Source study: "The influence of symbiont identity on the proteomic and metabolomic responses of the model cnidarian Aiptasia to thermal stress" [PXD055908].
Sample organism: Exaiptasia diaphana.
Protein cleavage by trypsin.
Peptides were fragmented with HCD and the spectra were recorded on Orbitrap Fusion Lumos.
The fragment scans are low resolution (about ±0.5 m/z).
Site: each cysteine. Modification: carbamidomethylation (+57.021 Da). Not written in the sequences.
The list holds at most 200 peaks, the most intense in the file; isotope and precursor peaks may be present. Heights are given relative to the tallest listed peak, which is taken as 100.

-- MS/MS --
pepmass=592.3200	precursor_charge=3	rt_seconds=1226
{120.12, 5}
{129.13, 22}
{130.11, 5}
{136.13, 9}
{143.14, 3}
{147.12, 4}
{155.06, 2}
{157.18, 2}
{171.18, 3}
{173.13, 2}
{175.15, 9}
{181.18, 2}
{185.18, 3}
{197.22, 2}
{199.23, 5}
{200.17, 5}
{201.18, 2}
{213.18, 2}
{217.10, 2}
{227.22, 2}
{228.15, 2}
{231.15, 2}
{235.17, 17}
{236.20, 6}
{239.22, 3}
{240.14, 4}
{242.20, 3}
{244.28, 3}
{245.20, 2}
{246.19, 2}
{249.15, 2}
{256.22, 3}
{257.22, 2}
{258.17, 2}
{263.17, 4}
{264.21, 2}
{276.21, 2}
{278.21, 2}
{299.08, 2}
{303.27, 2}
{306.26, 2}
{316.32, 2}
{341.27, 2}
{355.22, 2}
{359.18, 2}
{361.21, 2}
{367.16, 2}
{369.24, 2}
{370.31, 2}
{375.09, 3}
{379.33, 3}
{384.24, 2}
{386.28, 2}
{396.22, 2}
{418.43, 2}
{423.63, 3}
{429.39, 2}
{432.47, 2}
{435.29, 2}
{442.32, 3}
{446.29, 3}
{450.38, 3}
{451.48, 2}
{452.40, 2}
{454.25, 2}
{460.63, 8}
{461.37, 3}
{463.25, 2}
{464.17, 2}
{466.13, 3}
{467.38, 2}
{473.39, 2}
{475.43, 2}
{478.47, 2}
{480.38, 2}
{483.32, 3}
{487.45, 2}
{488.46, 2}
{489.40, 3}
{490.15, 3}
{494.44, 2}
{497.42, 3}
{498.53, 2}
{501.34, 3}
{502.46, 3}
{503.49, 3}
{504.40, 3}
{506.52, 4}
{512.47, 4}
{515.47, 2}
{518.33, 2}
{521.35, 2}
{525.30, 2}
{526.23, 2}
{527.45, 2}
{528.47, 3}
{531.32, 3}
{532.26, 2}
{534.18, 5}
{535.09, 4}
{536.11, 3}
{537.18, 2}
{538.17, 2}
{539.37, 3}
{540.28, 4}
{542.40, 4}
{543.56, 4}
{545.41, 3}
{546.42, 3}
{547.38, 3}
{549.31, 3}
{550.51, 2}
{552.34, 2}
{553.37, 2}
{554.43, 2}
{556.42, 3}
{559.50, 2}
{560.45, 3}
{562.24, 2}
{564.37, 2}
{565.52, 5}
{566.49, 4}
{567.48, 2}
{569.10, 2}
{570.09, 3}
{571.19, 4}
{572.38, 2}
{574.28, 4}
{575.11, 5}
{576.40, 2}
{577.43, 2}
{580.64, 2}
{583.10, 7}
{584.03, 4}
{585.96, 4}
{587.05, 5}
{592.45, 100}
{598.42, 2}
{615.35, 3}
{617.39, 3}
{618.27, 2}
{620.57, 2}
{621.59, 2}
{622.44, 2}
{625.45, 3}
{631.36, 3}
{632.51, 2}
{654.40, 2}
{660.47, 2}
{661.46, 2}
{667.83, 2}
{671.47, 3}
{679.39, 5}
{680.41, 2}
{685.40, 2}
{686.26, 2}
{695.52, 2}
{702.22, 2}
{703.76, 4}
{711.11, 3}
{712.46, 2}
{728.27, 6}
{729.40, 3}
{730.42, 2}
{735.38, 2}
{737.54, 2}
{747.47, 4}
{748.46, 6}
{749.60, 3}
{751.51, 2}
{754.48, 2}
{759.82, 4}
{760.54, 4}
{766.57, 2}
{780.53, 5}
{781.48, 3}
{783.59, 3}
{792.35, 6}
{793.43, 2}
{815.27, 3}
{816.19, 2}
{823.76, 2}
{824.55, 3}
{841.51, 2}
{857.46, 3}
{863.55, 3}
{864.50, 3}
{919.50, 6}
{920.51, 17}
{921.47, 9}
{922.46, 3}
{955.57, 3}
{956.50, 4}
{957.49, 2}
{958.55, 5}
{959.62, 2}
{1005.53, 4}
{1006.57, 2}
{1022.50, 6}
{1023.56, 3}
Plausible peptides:
#1 KQIAALKTELNDM(ox)QR (confidence 99%)
Chemical formula: C74H131N23O25S; Explained intensity: 8%; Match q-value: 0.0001; Neutral mass: 1773.938 Da; Stretches of unproven order: K1-Q2, A4-L6, E9-L10, N11-M13
Fragment matches:
  175.15 y1
  303.27 y2
  679.39 y5
  461.37 y7++
  1022.50 y8
  129.13 b2++
  370.31 b3
  625.45 b6
  680.41 y5 13C
  1023.56 y8 13C